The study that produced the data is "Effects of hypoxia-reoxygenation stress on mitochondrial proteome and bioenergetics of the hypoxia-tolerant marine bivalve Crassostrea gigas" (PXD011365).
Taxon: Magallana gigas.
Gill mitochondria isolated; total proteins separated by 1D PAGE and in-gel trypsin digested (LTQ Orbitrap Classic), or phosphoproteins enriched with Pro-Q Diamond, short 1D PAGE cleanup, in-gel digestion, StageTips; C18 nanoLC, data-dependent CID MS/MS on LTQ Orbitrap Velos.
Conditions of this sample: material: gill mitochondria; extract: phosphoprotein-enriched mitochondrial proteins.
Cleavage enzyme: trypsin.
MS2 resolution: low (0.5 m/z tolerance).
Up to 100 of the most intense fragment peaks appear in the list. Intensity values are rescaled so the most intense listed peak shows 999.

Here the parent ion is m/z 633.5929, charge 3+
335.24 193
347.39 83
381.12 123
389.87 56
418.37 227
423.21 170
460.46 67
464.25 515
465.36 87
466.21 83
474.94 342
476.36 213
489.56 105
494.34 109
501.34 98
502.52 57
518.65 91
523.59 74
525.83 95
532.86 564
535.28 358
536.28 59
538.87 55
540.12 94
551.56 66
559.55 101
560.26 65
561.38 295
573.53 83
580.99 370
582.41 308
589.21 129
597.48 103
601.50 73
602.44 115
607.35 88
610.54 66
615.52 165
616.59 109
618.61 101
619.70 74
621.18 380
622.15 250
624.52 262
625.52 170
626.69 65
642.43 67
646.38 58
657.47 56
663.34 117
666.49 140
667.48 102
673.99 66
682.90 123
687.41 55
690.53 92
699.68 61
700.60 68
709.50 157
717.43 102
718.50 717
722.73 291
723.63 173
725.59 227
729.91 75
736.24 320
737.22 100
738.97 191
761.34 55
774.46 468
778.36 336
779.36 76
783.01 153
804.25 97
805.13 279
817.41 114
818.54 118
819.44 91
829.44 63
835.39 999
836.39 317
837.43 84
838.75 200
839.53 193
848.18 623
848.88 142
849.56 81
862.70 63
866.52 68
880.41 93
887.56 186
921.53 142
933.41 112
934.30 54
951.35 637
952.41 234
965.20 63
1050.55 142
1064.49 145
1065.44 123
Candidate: FDC[Carbamidomethyl]PSESGALGDQAEC[Carbamidomethyl]R (prob. 99%)
Modifications: carbamidomethylation on C3 and carbamidomethylation on C16
Molecular formula: C75H115N23O31S2
Calculated monoisotopic mass: 1897.7571 Da
Mass error: -0.1 ppm
Matched intensity: 51%
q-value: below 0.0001
Measured neutral mass: 1897.757 Da
Stretches of unproven order: F1-C3, C16-R17
Fragment annotation: 335.24 -> y2 | 389.87 -> y6^2 | 418.37 -> y7^2 | 423.21 -> b3 | 464.25 -> y3 | 465.36 -> y3 M+1 | 474.94 -> y8^2 | 476.36 -> b9^2 | 532.86 -> b10^2 | 535.28 -> y4 | 536.28 -> y4 M+1 | 538.87 -> y10^2 | 561.38 -> b11^2 | 582.41 -> y11^2 | 589.21 -> b5-H2O | 607.35 -> b5 | 646.38 -> y5-NH3 | 663.34 -> y5 | 682.90 -> b13^2 | 690.53 -> y13^2 | 718.50 -> b14^2 | 736.24 -> b6 | 737.22 -> b6 M+1 | 738.97 -> y14^2 | 761.34 -> y6-NH3 | 778.36 -> y6 | 779.36 -> y6 M+1 | 783.01 -> b15^2 | 817.41 -> y7-H2O | 835.39 -> y7 | 836.39 -> y7 M+1 | 880.41 -> b8 | 933.41 -> b9-H2O | 934.30 -> b9-H2O M+1 | 951.35 -> b9 | 952.41 -> b9 M+1 | 1064.49 -> b10 | 1065.44 -> b10 M+1